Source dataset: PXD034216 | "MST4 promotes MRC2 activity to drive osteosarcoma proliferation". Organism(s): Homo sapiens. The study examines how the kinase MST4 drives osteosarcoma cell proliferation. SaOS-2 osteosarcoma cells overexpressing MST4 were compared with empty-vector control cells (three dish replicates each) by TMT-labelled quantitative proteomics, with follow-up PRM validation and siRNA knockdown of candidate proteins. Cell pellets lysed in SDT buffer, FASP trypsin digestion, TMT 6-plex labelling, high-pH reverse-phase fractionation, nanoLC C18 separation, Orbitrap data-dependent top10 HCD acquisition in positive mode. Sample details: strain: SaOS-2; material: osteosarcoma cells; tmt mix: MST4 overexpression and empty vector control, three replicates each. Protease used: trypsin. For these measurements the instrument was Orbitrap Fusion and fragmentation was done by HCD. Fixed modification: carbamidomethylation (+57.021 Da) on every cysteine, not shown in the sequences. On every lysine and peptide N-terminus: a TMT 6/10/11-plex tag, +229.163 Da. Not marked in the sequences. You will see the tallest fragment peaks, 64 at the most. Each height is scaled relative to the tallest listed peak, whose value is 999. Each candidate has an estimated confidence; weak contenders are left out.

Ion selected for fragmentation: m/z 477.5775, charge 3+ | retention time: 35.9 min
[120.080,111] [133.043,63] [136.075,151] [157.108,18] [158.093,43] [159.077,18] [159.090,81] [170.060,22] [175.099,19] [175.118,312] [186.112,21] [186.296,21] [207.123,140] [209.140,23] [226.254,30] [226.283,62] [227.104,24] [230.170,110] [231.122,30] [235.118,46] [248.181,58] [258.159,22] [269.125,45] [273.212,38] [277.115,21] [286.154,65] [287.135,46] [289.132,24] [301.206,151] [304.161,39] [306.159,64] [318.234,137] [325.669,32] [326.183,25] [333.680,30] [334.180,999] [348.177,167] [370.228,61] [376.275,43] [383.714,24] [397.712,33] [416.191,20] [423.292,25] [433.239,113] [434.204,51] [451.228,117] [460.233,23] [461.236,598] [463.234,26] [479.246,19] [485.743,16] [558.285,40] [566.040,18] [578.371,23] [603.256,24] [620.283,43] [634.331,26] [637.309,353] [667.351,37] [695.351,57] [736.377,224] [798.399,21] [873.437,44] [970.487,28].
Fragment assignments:
461.24 b2
637.31 y4
175.12 y1
736.38 y5
348.18 b4++
301.21 b1
207.12 PH-CO internal
451.23 y3
433.24 a2
120.08 F immonium
230.17 cleaved tag
159.09 W immonium
286.15 y2-H2O
133.04 C(cam) immonium
695.35 b4
434.20 y3-NH3
235.12 PH internal
287.14 y2-NH3
873.44 y6
158.09 y1-NH3
620.28 y4-NH3
558.29 b3
304.16 y2
273.21 a1
667.35 a4
397.71 b5++
970.49 y7
277.12 FE internal
157.11 y1-H2O
485.74 y7++
What it could be:
* ACPHVWFER (0.99)
PTMs: only the fixed ones | Chemical formula: C63[13C]4H96N17[15N]O15S | Monoisotopic mass: 1429.7128 Da | Intensity explained: 59% | Measured neutral mass: 1429.711 Da